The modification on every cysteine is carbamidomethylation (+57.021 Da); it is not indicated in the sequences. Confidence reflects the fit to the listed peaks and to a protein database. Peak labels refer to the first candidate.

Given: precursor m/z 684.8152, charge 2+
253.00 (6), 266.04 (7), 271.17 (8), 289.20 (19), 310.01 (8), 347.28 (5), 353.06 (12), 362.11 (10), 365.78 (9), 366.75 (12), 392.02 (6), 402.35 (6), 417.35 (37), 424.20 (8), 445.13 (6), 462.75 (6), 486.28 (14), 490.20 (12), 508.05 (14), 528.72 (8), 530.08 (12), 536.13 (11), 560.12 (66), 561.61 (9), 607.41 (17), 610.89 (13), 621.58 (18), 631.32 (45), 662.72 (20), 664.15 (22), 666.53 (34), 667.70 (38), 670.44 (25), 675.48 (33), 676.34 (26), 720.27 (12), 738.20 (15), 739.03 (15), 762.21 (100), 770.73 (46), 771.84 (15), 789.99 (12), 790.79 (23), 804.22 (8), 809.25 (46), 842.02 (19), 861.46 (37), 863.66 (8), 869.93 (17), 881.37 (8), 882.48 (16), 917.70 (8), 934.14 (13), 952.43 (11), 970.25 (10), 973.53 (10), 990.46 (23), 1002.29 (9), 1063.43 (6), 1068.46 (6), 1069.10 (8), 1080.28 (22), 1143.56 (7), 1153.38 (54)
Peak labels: y2-H2O = 271.17; y2 = 289.20; b3-NH3 = 362.11; y3 = 417.35; b4-H2O = 490.20; b4 = 508.05; y4 = 560.12; b5 = 607.41; y5 = 631.32; p-H2O^2 = 675.48; b6-H2O = 720.27; b6 = 738.20; y6 = 762.21; b7 = 809.25; y7 = 861.46; b8 = 952.43; y8 = 990.46; b9-NH3 = 1063.43; b9 = 1080.28; y9 = 1153.38
Proposed sequence: SQYEVMAE[Methyl]QNR [90%]
Chemical formula: C56H89N17O21S
Monoisotopic mass: 1367.6140 Da
Precursor mass error: +1.4 ppm
Share of listed intensity explained: 49%
Bond coverage: 8 of 10
From protein: Keratin, type I cytoskeletal 19 (KRT19, P08727)
Organism: Homo sapiens
Residues whose order the peaks leave open: S1-Q2, N10-R11

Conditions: The sample was taken from Homo sapiens. Experimental condition: strain: MCF-7; material: cells; extract: immunoprecipitate, in-gel trypsin digest. The peptides come from proteins digested with trypsin. Fragments were measured at unit resolution, so match them within 0.5 m/z.